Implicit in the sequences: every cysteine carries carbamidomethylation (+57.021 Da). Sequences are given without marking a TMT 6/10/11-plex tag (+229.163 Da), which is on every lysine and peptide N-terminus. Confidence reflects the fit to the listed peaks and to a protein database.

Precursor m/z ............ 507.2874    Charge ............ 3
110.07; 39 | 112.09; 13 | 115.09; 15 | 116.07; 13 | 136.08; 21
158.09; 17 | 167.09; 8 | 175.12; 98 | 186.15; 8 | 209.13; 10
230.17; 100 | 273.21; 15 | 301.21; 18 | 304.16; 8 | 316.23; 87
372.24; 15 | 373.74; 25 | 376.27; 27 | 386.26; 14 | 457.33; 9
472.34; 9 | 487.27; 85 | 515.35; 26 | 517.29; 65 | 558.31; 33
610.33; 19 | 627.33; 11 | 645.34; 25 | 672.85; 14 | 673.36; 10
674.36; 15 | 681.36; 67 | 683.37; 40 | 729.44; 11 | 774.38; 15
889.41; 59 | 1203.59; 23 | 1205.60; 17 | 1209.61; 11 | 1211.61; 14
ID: AADASEDVKR, 0.99
Mods: only the fixed ones; Error: -0.3 ppm; Intensity explained: 66%; Cleavages seen: 8 of 9; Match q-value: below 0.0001; Protein match: Intermembrane lipid transfer protein Vps13 (Vps13, A1Z713); Measured neutral mass: 1518.840 Da
Peak labels:
112.09 imm. R-NH3
158.09 y1-NH3
175.12 y1
230.17 intact tag
273.21 a1
301.21 b1
316.23 y3^2
372.24 b2
373.74 y4^2
457.33 internal VK
487.27 b3
515.35 y2-NH3
517.29 y7^2
558.31 b4
610.33 y9^2
627.33 b5-H2O
645.34 b5
729.44 y4-NH3
774.38 b6
889.41 b7

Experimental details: Sample: Drosophila melanogaster. Recorded for this sample: material: embryos; time: 18-24 h after egg laying; extract: anti-HA immunoprecipitation; mixed conditions: BRWD3-HA IP and Oregon-R control IP, 3 replicates each. Enzyme used for proteolysis: trypsin. Instrument and fragmentation method: Orbitrap Fusion, HCD.